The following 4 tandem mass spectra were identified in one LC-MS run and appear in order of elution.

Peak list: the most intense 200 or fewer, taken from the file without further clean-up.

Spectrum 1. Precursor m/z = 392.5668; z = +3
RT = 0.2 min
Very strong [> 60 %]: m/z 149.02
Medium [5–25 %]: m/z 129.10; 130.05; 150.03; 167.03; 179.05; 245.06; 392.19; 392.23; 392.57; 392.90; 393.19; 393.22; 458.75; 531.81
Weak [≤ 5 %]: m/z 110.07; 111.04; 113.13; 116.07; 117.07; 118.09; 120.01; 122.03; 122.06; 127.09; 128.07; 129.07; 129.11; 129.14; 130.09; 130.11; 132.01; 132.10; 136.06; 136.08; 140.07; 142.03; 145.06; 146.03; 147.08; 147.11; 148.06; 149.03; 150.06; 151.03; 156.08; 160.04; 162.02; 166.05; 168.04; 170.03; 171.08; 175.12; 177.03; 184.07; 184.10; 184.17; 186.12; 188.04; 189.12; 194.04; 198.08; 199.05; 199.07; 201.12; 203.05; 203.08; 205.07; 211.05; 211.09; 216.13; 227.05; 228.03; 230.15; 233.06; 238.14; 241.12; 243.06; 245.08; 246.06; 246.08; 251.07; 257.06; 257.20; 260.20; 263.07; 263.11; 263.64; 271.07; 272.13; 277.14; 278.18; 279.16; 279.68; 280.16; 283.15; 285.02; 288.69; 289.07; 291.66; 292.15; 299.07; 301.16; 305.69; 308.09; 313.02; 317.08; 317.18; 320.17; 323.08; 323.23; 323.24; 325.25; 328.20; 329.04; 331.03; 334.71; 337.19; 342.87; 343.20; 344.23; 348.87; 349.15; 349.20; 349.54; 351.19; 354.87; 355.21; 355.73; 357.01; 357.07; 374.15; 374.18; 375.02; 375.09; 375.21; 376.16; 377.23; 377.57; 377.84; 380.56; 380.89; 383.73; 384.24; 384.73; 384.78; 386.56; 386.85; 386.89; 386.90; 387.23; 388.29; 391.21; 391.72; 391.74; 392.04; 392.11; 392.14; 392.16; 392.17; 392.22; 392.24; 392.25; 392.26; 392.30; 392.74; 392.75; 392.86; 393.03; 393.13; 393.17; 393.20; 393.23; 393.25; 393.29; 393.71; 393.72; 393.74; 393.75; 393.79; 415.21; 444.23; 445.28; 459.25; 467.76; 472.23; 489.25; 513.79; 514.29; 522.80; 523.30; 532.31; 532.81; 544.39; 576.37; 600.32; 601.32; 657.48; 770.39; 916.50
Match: GSRNGKTSKKI [90%]
Theoretical neutral mass: 1174.6782 Da
Intensity explained: 14%
Bonds covered: 9 of 10
Order not fixed by the main ion series: G1-S2
Annotated peaks: 117.07 [a2], 132.10 [y1], 145.06 [b2], 260.20 [y2], 279.68 [y5-H2O^2], 288.69 [y5^2], 291.66 [b6-H2O^2], 292.15 [b6-NH3^2], 301.16 [b3], 351.19 [b7^2], 386.56 [parent-H2O^3], 386.89 [parent-NH3^3], 386.90 [parent-H2O^3+i], 387.23 [parent-NH3^3+i], 388.29 [y3], 392.57 [parent^3], 415.21 [b4], 444.23 [a5], 458.75 [b9^2], 459.25 [b9^2+i], 472.23 [b5], 513.79 [b10-H2O^2], 514.29 [b10-H2O^2+i], 522.80 [b10^2], 523.30 [b10^2+i], 576.37 [y5], 600.32 [b6], 601.32 [b6+i], 770.39 [b8-H2O], 916.50 [b9]

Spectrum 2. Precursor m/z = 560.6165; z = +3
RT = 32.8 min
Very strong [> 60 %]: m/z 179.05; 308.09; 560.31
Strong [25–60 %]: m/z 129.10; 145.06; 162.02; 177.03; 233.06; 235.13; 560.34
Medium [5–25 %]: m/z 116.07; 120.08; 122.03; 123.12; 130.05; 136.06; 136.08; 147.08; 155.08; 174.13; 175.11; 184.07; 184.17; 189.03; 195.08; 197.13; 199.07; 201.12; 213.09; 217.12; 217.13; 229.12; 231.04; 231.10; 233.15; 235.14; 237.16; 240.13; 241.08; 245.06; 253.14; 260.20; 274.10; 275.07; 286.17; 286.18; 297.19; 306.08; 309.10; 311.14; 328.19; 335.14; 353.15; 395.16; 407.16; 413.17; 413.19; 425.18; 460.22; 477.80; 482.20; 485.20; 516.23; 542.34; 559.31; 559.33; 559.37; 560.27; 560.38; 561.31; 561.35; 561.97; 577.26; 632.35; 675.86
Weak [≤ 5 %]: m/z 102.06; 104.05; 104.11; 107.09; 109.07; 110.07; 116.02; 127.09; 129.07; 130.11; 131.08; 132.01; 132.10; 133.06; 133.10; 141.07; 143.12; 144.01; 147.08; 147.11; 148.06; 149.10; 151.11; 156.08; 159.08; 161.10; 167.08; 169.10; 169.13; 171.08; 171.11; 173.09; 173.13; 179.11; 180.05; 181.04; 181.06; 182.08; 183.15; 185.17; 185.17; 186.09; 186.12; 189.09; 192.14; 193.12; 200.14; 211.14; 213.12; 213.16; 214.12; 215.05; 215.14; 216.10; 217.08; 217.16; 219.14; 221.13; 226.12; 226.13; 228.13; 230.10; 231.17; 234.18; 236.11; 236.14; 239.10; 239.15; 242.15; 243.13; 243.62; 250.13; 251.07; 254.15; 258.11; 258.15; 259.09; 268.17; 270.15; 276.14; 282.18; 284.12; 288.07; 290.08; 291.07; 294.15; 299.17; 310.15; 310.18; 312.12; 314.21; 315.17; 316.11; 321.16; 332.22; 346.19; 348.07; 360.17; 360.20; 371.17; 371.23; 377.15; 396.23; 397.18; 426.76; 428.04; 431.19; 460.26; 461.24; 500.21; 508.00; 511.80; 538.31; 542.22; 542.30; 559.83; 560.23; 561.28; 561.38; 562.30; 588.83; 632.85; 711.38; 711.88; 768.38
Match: EEASSTGRNFNVQKI [90%]
Theoretical neutral mass: 1678.8275 Da
Intensity explained: 5%
Bonds covered: 7 of 14
Order not fixed by the main ion series: G7-Q13
Annotated peaks: 102.06 [a1], 120.08 [imm. F], 132.10 [y1], 231.10 [a2], 241.08 [b2-H2O], 259.09 [b2], 260.20 [y2], 312.12 [b3-H2O], 371.23 [y3-NH3], 538.31 [y9^2], 588.83 [y10^2], 632.35 [y11^2], 632.85 [y11^2+i], 675.86 [y12^2], 711.38 [y13^2], 711.88 [y13^2+i]

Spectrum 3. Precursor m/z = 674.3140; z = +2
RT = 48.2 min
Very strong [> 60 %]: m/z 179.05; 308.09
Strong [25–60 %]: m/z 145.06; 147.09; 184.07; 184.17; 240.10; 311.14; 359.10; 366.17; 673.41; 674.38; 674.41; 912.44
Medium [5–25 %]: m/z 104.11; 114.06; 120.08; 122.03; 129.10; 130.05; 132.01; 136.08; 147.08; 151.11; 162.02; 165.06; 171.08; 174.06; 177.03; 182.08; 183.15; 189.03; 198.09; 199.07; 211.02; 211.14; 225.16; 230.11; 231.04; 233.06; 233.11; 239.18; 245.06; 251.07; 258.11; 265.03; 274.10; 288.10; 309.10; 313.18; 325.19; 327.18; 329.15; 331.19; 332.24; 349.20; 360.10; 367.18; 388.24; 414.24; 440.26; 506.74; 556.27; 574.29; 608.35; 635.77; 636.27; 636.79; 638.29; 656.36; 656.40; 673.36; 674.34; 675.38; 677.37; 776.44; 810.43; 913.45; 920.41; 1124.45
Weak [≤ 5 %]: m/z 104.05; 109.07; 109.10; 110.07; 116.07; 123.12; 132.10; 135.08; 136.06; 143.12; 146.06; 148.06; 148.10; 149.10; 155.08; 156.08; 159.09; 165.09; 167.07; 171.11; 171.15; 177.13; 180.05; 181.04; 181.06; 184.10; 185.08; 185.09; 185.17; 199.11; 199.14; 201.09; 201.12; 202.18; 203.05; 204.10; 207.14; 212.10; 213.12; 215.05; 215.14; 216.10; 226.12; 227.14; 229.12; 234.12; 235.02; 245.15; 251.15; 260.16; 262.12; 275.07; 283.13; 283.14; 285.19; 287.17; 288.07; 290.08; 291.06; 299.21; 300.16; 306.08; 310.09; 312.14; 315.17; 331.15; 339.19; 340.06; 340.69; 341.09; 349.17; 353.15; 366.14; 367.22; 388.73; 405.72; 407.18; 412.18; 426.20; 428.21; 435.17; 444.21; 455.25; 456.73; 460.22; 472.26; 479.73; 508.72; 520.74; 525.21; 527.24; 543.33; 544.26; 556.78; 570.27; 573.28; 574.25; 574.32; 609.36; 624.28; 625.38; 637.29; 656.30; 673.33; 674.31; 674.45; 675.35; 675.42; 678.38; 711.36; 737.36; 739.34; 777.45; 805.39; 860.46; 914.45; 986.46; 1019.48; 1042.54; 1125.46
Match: [Acetyl]-AGSAVDSANHLTY [90%]
Theoretical neutral mass: 1346.6103 Da
Intensity explained: 10%
Bonds covered: 8 of 12
Order not fixed by the main ion series: S7-L11
Annotated peaks: 110.07 [imm. H], 114.06 [b1], 136.08 [imm. Y], 171.08 [b2], 182.08 [y1], 230.11 [a3], 240.10 [b3-H2O], 258.11 [b3], 283.13 [y2], 311.14 [b4-H2O], 312.14 [b4-H2O+i], 329.15 [b4], 428.21 [b5], 674.31 [parent^2], 805.39 [y7], 920.41 [y8], 1019.48 [y9]

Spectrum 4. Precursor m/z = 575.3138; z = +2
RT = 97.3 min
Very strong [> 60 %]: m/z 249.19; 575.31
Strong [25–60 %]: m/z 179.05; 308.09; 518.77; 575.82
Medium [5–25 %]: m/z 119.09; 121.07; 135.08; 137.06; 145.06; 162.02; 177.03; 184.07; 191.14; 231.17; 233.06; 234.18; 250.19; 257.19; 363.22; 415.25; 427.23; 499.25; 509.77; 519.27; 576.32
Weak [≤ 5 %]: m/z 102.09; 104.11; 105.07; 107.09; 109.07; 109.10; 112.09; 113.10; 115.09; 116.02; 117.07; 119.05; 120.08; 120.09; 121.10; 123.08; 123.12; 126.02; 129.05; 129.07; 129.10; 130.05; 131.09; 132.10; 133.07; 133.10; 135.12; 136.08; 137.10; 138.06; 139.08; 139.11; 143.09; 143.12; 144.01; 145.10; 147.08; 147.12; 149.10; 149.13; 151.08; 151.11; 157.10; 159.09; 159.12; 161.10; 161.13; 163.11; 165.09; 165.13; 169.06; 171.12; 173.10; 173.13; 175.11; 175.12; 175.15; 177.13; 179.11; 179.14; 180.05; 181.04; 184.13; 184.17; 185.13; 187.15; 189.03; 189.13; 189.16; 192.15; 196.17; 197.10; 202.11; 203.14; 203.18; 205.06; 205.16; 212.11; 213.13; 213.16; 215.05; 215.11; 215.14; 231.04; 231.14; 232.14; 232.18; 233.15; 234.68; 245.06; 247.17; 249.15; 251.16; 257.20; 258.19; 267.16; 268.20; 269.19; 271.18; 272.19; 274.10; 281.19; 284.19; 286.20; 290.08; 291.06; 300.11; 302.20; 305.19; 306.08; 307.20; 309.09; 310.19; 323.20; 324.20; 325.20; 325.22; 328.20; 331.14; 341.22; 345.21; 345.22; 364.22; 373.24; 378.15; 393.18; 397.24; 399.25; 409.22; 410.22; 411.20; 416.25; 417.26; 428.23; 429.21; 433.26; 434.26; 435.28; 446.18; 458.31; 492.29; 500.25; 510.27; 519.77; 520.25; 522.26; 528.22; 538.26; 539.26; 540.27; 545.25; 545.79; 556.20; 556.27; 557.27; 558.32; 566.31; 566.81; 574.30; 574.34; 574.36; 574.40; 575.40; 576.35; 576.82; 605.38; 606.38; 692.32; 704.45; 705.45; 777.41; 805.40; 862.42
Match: [Acetyl]-SGCRVFIGRL [90%]
Theoretical neutral mass: 1148.6124 Da
Intensity explained: 26%
Bonds covered: 8 of 9
Order not fixed by the main ion series: G2-C3
Annotated peaks: 112.09 [imm. R-NH3], 120.08 [imm. F], 130.05 [b1], 132.10 [y1], 169.06 [b2-H2O], 271.18 [y2-NH3], 290.08 [b3], 328.20 [y3-NH3], 345.22 [y3], 446.18 [b4], 458.31 [y4], 509.77 [b9^2], 510.27 [b9^2+i], 528.22 [b5-NH3], 545.25 [b5], 566.31 [parent-H2O^2], 566.81 [parent-H2O^2+i], 575.31 [parent^2], 575.82 [parent^2+i], 576.32 [parent^2+2i], 576.82 [parent^2+3i], 605.38 [y5], 606.38 [y5+i], 692.32 [b6], 704.45 [y6], 705.45 [y6+i], 777.41 [a7], 805.40 [b7], 862.42 [b8]

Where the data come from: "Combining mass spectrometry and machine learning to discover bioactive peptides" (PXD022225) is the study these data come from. Sample from Mus musculus. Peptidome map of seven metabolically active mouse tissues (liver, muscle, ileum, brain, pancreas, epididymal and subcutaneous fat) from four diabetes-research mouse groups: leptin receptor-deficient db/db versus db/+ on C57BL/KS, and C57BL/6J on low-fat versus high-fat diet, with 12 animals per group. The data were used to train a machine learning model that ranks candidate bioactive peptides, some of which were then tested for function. Recorded for this sample: material: liver; strain: C57BL/KS; genotype: Lepr db/+; health: lean control; time: age 15 weeks. Digestion: none; peptides measured without protease treatment. Dissociation method: HCD.